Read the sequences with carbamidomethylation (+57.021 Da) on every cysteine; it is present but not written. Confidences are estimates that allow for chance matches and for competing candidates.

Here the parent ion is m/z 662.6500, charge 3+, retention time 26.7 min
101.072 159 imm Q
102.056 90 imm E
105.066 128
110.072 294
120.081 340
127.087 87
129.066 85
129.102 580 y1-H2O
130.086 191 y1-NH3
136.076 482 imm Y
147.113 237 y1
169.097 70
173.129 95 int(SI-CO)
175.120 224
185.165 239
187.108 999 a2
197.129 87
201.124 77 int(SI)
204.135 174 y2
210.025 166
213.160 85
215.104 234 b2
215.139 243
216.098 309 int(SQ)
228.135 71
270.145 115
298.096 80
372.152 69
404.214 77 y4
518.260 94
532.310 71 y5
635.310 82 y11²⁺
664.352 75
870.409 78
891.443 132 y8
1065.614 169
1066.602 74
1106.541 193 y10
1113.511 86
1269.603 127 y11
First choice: DVSQSSIYSQTEEKAQ(deam)GK (confidence 0.90)
Modifications: deamidation on Q16; Elemental formula: C82H132N22O35; Bonds covered: 8 of 17; Source protein: Semenogelin-1 (SEMG1, P04279); Location: 308-325; Taxon: Homo sapiens

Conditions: This sample is of Homo sapiens origin. Ejaculated human spermatozoa proteins fractionated and trypsin-digested; shotgun LC-MS/MS on Q Exactive instruments, with targeted LC-SRM and immunohistochemistry validation. Experimental condition: material: ejaculated spermatozoa. Digestion was done with trypsin. The fragments were produced by HCD.